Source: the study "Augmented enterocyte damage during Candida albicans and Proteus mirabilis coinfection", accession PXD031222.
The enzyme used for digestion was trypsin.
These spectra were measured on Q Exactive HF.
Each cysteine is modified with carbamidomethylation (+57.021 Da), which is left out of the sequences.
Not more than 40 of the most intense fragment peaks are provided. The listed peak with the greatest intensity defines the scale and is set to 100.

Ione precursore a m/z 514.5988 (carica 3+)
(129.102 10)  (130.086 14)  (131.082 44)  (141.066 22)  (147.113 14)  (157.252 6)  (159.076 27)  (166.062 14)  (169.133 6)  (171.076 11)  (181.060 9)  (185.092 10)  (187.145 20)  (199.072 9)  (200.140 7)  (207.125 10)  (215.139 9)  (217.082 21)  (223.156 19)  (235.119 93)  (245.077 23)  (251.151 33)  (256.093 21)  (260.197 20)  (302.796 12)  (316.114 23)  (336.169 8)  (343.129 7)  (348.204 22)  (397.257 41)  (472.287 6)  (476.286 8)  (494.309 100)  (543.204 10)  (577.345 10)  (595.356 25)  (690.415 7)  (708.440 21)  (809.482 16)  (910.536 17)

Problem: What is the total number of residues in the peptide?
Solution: Number of residues: 15.

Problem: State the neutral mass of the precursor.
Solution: Mass (neutral) 1540.775 Da, computed as (m/z − 1.00728) × 3.

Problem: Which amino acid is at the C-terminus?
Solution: The residue is lysine (K).

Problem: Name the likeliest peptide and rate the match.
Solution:
* ASGTDEATTLTPHIK (0.99)

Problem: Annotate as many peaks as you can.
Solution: y1-H2O at 129.102 | y1-NH3 at 130.086 | a2 at 131.082 | b2-H2O at 141.066 | y1 at 147.113 | b2 at 159.076 | int(TL-CO) at 187.145 | int(TD-H2O) at 199.072 | int(PH-CO) at 207.125 | int(TL) at 215.139 | int(TD) at 217.082 | int(HI-CO) at 223.156 | int(PH) at 235.119 | int(DE) at 245.077 | int(HI) at 251.151 | y2 at 260.197 | int(DEA) at 316.114 | int(TPH) at 336.169 | int(PHI) at 348.204 | y3 at 397.257 | y4 at 494.309 | b6-H2O at 543.204 | y5-H2O at 577.345 | y5 at 595.356 | y6 at 708.440 | y7 at 809.482 | y8 at 910.536